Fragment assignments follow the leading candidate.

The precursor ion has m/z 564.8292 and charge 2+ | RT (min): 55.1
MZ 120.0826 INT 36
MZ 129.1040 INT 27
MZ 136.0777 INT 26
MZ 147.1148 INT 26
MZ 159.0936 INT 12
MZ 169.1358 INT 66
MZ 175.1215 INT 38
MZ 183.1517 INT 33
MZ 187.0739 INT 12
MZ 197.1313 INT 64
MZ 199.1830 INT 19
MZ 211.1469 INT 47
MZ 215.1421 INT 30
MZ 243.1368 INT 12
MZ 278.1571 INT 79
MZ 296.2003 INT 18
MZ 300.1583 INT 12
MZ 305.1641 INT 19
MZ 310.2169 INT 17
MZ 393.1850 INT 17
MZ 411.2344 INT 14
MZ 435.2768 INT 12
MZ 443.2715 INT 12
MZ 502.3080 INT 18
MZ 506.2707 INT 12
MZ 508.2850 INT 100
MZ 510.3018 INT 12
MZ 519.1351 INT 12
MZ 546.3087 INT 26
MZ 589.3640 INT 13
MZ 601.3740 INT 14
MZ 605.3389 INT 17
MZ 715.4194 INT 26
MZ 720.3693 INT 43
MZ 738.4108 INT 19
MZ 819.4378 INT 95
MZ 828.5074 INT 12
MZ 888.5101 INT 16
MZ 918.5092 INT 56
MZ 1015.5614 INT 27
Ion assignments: y1-H2O+ 129.10; y1+ 147.11; int(PV-CO) 169.14; a2+ 183.15; int(PV) 197.13; b2+ 211.15; y2+ 278.16; int(PVV) 296.20; b3+ 310.22; y3+ 393.19; y4+ 506.27; y9++ 508.29; int(PVVDV) 510.30; y5+ 605.34; y6+ 720.37; y7+ 819.44; y8+ 918.51; y9+ 1015.56
Candidates, best first:
1) LPVVDVIDMK | 0.99
Molecular formula: C51H89N11O15S; Calculated monoisotopic mass: 1127.6260 Da; Precursor error: +15.8 ppm; Matched intensity: 65%; Species: Leuconostoc gasicomitatum
Probably co-isolated: EGLLNVVIDR [z=2] - y1+ 175.12; b2+ 187.07; b3+ 300.16; y4+ 502.31; y5+ 601.37; y6+ 715.42; y7+ 828.51

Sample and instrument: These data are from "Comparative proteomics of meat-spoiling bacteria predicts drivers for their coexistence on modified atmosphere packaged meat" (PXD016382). Sample details: material: bacterial cells; medium: meat simulation medium; time: exponential growth phase. The enzyme used for digestion was trypsin. Mass spectrometer: Q Exactive HF-X. Fragmentation method: HCD.